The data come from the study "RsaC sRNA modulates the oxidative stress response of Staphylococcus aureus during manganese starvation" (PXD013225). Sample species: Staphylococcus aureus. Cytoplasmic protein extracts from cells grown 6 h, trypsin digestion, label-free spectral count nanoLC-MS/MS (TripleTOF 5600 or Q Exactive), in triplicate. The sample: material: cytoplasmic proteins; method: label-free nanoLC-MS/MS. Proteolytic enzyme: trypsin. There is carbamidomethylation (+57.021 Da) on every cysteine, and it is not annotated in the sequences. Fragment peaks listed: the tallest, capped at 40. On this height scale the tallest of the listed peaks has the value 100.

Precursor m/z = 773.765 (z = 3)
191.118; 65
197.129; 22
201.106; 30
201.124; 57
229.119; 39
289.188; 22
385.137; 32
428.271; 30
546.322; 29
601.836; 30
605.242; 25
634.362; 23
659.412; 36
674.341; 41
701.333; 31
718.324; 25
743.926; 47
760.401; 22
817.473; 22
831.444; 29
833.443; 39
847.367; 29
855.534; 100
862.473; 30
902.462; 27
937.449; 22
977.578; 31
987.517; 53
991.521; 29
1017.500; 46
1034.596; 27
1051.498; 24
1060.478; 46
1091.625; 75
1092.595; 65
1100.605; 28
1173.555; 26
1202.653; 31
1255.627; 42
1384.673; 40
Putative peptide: DIDKTIFPGIQGGPLEHVIAAK - probable, 90%
Molecular formula: C106H171N27O31 | Theoretical neutral mass: 2318.2634 Da | Intensity explained: 33%
Peak labels: 201.124 a2, 229.119 b2, 289.188 y3, 601.836 y12-NH3(2+), 743.926 y15(2+), 833.443 b7, 977.578 y9, 987.517 b9, 1034.596 y10, 1091.625 y11, 1100.605 b10, 1202.653 y12-NH3
Likely also present: AFPMFDNIEYTEDIEVMKK [z=3] - 634.362 y5, 862.473 y7, 991.521 y8, 1255.627 y10, 1384.673 y11